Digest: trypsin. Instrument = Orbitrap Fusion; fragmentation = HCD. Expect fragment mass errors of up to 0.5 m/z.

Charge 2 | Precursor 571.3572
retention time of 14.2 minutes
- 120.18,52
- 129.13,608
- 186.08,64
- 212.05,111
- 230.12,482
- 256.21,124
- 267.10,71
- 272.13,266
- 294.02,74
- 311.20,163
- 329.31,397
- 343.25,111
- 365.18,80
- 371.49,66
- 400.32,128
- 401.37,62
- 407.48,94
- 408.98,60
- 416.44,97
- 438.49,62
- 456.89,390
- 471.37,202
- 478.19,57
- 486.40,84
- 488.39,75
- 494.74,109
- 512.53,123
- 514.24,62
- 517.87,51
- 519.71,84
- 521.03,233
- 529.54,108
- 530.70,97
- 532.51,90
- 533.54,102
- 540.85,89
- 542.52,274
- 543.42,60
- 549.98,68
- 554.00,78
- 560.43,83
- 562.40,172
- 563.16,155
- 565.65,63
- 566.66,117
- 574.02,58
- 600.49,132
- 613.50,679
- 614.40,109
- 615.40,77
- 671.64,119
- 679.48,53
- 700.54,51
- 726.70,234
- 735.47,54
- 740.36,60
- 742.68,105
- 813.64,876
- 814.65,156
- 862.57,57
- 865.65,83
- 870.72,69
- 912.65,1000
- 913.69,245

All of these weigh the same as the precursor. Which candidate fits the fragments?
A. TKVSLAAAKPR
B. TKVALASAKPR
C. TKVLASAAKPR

TKVSLAAAKPR, candidate A. Tally of matched b and y ions: 20 for A, 14 for B and 17 for C.

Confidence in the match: very strong, 99%
Assignments:
912.65 → y9
813.64 → y8
613.50 → y6
230.12 → b2
329.31 → b3
456.89 → y9^2+
542.52 → y5
272.13 → y2
913.69 → y9 isotope
726.70 → y7
521.03 → y10^2+
471.37 → y4
562.40 → precursor-H2O^2+
311.20 → b3-H2O
814.65 → y8 isotope
600.49 → b6
400.32 → y3
671.64 → b7
614.40 → y6 isotope
529.54 → b5
742.68 → b8
416.44 → b4
407.48 → y8^2+
870.72 → b9
543.42 → y5 isotope